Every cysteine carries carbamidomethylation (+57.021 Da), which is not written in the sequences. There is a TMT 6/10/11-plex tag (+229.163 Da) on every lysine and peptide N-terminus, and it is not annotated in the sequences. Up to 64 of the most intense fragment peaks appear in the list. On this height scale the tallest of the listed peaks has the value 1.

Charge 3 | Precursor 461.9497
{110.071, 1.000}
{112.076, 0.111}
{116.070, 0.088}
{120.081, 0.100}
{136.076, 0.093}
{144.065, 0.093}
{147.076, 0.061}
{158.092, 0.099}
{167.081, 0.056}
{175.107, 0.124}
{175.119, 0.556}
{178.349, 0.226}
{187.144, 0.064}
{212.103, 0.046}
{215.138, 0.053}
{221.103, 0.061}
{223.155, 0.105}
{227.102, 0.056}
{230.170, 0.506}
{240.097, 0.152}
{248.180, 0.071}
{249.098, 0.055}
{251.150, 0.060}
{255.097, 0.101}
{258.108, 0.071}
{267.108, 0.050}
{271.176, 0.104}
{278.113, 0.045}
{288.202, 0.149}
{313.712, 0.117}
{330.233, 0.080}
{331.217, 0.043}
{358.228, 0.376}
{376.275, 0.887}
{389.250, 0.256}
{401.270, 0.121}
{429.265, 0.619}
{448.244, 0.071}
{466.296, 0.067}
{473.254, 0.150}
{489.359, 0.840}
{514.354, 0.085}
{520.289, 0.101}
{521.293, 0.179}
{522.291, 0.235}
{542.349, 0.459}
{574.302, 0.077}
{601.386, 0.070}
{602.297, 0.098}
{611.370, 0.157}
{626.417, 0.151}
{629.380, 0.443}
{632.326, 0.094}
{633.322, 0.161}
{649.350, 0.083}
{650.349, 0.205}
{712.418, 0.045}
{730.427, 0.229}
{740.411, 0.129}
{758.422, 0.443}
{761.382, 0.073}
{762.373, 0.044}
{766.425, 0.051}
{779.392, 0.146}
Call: QALSEHLK [almost certain]
Modified residues: only the fixed ones
Chemical formula: C56[13C]8H108N14[15N]2O17
Calculated mass: 1382.8287 Da
Bonds covered: 7 of 7
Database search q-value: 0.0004
Termini: one end was not made by the enzyme
Residues whose order the peaks leave open: none
Identified fragments:
- imm H, 110.071
- internal HL-CO, 223.155
- tag ion, 230.170
- internal EH-H2O, 249.098
- internal HL, 251.150
- internal EH, 267.108
- y3++, 313.712
- a1, 330.233
- b1, 358.228
- y1, 376.275
- a2, 401.270
- b2, 429.265
- b6++, 448.244
- y2, 489.359
- a3, 514.354
- b3, 542.349
- a4, 601.386
- b4-H2O, 611.370
- y3, 626.417
- b4, 629.380
- a5, 730.427
- b5-H2O, 740.411
- b5, 758.422

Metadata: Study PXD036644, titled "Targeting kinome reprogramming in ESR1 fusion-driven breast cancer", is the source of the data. Species in the dataset: Homo sapiens and Mus musculus. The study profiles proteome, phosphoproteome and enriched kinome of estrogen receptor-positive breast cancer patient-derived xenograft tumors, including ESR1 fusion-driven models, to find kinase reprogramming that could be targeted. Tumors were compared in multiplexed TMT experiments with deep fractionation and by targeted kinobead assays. Digestion was done with trypsin. For these measurements the instrument was LTQ Orbitrap and fragmentation was done by HCD.